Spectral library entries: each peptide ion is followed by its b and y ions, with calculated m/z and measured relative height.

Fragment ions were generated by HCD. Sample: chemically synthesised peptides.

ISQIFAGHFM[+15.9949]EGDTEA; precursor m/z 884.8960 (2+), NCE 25
201.12 : 0.09 (b2)
219.10 : 0.19 (y2)
320.15 : 0.38 (y3)
329.18 : 0.88 (b3)
435.17 : 0.04 (y4)
442.27 : 0.44 (b4)
492.19 : 0.11 (y5)
589.33 : 0.21 (b5)
621.24 : 0.19 (y6)
639.30 : 0.06 (b11 2+)
660.37 : 0.20 (b6)
667.81 : 0.08 (b12 2+)
717.39 : 0.02 (b7)
725.33 : 0.42 (b13 2+)
768.27 : 0.07 (y7)
775.85 : 1.00 (b14 2+)
784.84 : 0.08 (y14 2+)
828.35 : 0.05 (y15 2+)
840.37 : 0.60 (b15 2+)
854.45 : 0.17 (b8)
915.34 : 0.09 (y8)
1001.52 : 0.13 (b9)
1052.40 : 0.05 (y9)
1109.42 : 0.48 (y10)
1148.56 : 0.36 (b10)
1180.46 : 0.39 (y11)
1277.60 : 0.31 (b11)
1327.53 : 0.69 (y12)
1334.62 : 0.15 (b12)
1440.61 : 0.21 (y13)
1449.65 : 0.40 (b13)
1550.69 : 0.17 (b14)

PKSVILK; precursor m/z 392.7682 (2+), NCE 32
147.11 : 0.82 (y1)
226.15 : 0.39 (b2)
260.20 : 0.64 (y2)
263.17 : 0.02 (b5 2+)
313.19 : 0.11 (b3)
344.24 : 0.05 (y6 2+)
373.28 : 0.31 (y3)
412.26 : 0.18 (b4)
472.35 : 0.10 (y4)
525.34 : 0.32 (b5)
559.38 : 1.00 (y5)
638.42 : 0.09 (b6)
687.48 : 0.75 (y6)

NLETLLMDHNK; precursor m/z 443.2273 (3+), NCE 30
147.11 : 0.34 (y1)
228.13 : 0.22 (b2)
261.16 : 0.36 (y2)
322.64 : 0.09 (y5 2+)
357.18 : 0.07 (b3)
379.19 : 0.33 (y6 2+)
398.21 : 0.55 (y3)
435.73 : 0.16 (y7 2+)
486.25 : 0.22 (y8 2+)
513.24 : 0.67 (y4)
644.28 : 1.00 (y5)
757.37 : 0.85 (y6)
870.45 : 0.21 (y7)
971.50 : 0.07 (y8)

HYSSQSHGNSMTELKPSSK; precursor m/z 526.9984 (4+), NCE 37
147.11 : 0.24 (y1)
161.09 : 0.04 (y3 2+)
209.62 : 0.04 (y4 2+)
234.14 : 0.23 (y2)
301.13 : 0.30 (b2)
302.13 : 0.04 (b5 2+)
321.18 : 0.12 (y3)
388.16 : 0.06 (b3)
414.18 : 0.05 (b7 2+)
418.23 : 1.00 (y4)
472.57 : 0.04 (y13 3+)
475.19 : 0.04 (b4)
499.71 : 0.19 (b9 2+)
543.22 : 0.49 (b10 2+)
546.32 : 0.21 (y5)
603.25 : 0.05 (b5)
639.82 : 0.04 (y12 2+)
659.27 : 0.09 (b12 2+)
659.41 : 0.12 (y6)
690.28 : 0.09 (b6)
723.79 : 0.08 (b13 2+)
788.45 : 0.07 (y7)
889.50 : 0.08 (y8)

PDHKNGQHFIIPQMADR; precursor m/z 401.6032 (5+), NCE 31
175.12 : 0.90 (y1)
181.10 : 0.05 (y3 2+)
213.09 : 0.10 (b2)
246.62 : 0.01 (y4 2+)
290.15 : 0.31 (y2)
350.15 : 0.08 (b3)
354.50 : 0.07 (b9 3+)
361.18 : 1.00 (y3)
392.20 : 0.08 (b10 3+)
429.89 : 0.02 (b11 3+)
457.71 : 0.35 (b8 2+)
478.24 : 0.02 (b4)
492.22 : 0.58 (y4)
531.25 : 0.86 (b9 2+)
587.79 : 0.95 (b10 2+)
620.28 : 0.02 (y5)
636.32 : 0.04 (y16 3+)
644.33 : 0.32 (b11 2+)
777.36 : 0.02 (b7)
914.42 : 0.02 (b8)

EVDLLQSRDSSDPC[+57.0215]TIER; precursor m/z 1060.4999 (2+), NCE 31
175.12 : 0.09 (y1)
344.15 : 0.02 (b3)
417.25 : 0.01 (y3)
457.23 : 0.01 (b4)
570.31 : 0.01 (b5)
775.38 : 1.00 (y6)
888.93 : 0.19 (y15 2+)
890.40 : 0.01 (y7)
995.98 : 0.02 (y17 2+)
1056.53 : 0.05 (b9)
1064.47 : 0.06 (y9)
1179.49 : 0.02 (y10)
1345.62 : 0.52 (b12)

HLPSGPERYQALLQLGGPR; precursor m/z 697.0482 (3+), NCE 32
175.12 : 0.03 (y1)
251.15 : 0.20 (b2)
272.17 : 0.01 (y2)
329.19 : 0.01 (y3)
386.21 : 0.01 (y4)
499.30 : 0.01 (y5)
627.36 : 0.01 (y6)
686.40 : 0.02 (y12 2+)
740.44 : 0.01 (y7)
827.95 : 0.02 (y15 2+)
871.47 : 0.04 (y16 2+)
920.00 : 1.00 (y17 2+)
976.54 : 0.05 (y18 2+)
1052.62 : 0.01 (y10)
1215.68 : 0.01 (y11)

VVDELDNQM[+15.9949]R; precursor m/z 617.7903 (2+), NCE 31
175.12 : 0.07 (y1)
199.14 : 0.45 (b2)
314.17 : 0.21 (b3)
322.15 : 0.06 (y2)
396.69 : 0.03 (y6 2+)
443.21 : 0.08 (b4)
450.21 : 0.06 (y3)
564.26 : 0.22 (y4)
568.26 : 0.03 (y9 2+)
679.28 : 0.48 (y5)
792.37 : 0.29 (y6)
921.41 : 0.19 (y7)
1036.44 : 1.00 (y8)
1135.50 : 0.10 (y9)

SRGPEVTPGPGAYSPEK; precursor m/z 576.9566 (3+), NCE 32
147.11 : 0.07 (y1)
244.14 : 0.03 (b2)
264.13 : 0.03 (b5 2+)
276.16 : 0.02 (y2)
301.16 : 0.02 (b3)
313.67 : 0.03 (b6 2+)
364.19 : 0.22 (b7 2+)
373.21 : 0.22 (y3)
398.21 : 0.01 (b4)
412.72 : 0.03 (b8 2+)
424.71 : 0.99 (y8 2+)
441.23 : 0.03 (b9 2+)
453.22 : 0.11 (y9 2+)
460.24 : 0.15 (y4)
501.75 : 1.00 (y10 2+)
518.26 : 0.01 (b11 2+)
527.26 : 0.41 (b5)
552.27 : 0.09 (y11 2+)
553.78 : 0.01 (b12 2+)
623.30 : 0.15 (y5)
626.33 : 0.51 (b6)
694.34 : 0.12 (y6)
727.37 : 0.95 (b7)
751.36 : 0.34 (y7)
848.41 : 0.48 (y8)
881.45 : 0.28 (b9)
905.44 : 0.53 (y9)
1002.49 : 0.60 (y10)
1035.52 : 0.01 (b11)
1103.54 : 0.02 (y11)

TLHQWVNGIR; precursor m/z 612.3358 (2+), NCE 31
175.12 : 0.21 (y1)
215.14 : 0.05 (b2)
352.20 : 0.36 (b3)
459.27 : 0.13 (y4)
480.26 : 0.07 (b4)
505.27 : 1.00 (y8 2+)
558.34 : 0.19 (y5)
561.81 : 0.05 (y9 2+)
666.34 : 0.05 (b5)
744.42 : 0.62 (y6)
872.47 : 0.83 (y7)
1009.53 : 0.24 (y8)

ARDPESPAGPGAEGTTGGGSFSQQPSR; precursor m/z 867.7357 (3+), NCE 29
175.12 : 0.09 (y1)
228.15 : 0.06 (b2)
262.15 : 0.06 (y2)
343.17 : 0.20 (b3)
359.20 : 0.97 (y3)
441.21 : 0.07 (b9 2+)
487.26 : 0.27 (y4)
489.74 : 0.06 (b10 2+)
518.25 : 0.24 (b11 2+)
553.76 : 0.21 (b12 2+)
554.26 : 0.08 (y11 2+)
569.27 : 0.30 (b5)
604.79 : 0.05 (y12 2+)
615.32 : 0.16 (y5)
618.29 : 0.07 (b13 2+)
646.80 : 0.08 (b14 2+)
656.30 : 0.44 (b6)
697.32 : 0.10 (b15 2+)
702.35 : 0.37 (y6)
747.84 : 0.04 (b16 2+)
748.34 : 0.05 (y15 2+)
776.36 : 0.03 (b17 2+)
804.87 : 0.03 (b18 2+)
824.39 : 0.55 (b8)
833.38 : 0.06 (b19 2+)
849.42 : 0.24 (y7)
860.90 : 0.22 (y18 2+)
881.41 : 0.71 (b9)
889.41 : 0.11 (y19 2+)
936.45 : 0.15 (y8)
973.45 : 0.16 (y21 2+)
993.47 : 0.31 (y9)
1035.49 : 0.13 (b11)
1050.50 : 0.41 (y10)
1106.52 : 0.21 (b12)
1107.52 : 1.00 (y11)
1208.57 : 0.53 (y12)
1235.57 : 0.24 (b13)
1292.59 : 0.14 (b14)
1309.61 : 0.14 (y13)
1366.63 : 0.45 (y14)
1393.63 : 0.10 (b15)
1494.68 : 0.04 (b16)
1495.68 : 0.15 (y15)
1566.71 : 0.03 (y16)
1665.75 : 0.03 (b19)

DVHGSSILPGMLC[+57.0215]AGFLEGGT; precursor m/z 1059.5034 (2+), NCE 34
120.07 : 0.04 (y1)
177.09 : 0.04 (y2)
234.11 : 0.01 (y3)
352.16 : 0.27 (b3)
363.15 : 0.09 (y4)
409.18 : 0.14 (b4)
476.24 : 0.09 (y5)
482.25 : 0.10 (b10 2+)
496.22 : 0.22 (b5)
547.77 : 0.09 (b11 2+)
583.25 : 0.35 (b6)
604.31 : 0.09 (b12 2+)
623.30 : 0.03 (y6)
680.33 : 0.04 (y7)
684.33 : 0.05 (b13 2+)
696.33 : 0.48 (b7)
719.84 : 0.04 (b14 2+)
748.36 : 0.10 (b15 2+)
751.36 : 0.04 (y8)
809.42 : 1.00 (b8)
821.89 : 0.03 (b16 2+)
906.47 : 0.02 (b9)
911.39 : 0.03 (y9)
963.49 : 0.09 (b10)
1024.48 : 0.01 (y10)
1094.53 : 0.12 (b11)
1207.61 : 0.09 (b12)
1309.59 : 0.08 (y13)
1367.64 : 0.02 (b13)
1438.68 : 0.02 (b14)
1495.70 : 0.02 (b15)

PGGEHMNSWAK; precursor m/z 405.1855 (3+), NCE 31
147.11 : 0.83 (y1)
155.08 : 0.22 (b2)
212.10 : 0.09 (b3)
218.15 : 0.42 (y2)
239.61 : 0.41 (b5 2+)
305.13 : 0.05 (b6 2+)
341.15 : 0.33 (b4)
362.15 : 0.18 (b7 2+)
404.23 : 0.14 (y3)
405.66 : 0.12 (b8 2+)
437.21 : 0.49 (y7 2+)
478.20 : 0.57 (b5)
491.26 : 0.18 (y4)
498.70 : 0.07 (b9 2+)
530.24 : 0.08 (y9 2+)
558.75 : 1.00 (y10 2+)
605.30 : 0.46 (y5)
609.24 : 0.06 (b6)
723.29 : 0.05 (b7)
736.34 : 0.42 (y6)
810.32 : 0.15 (b8)
873.40 : 0.08 (y7)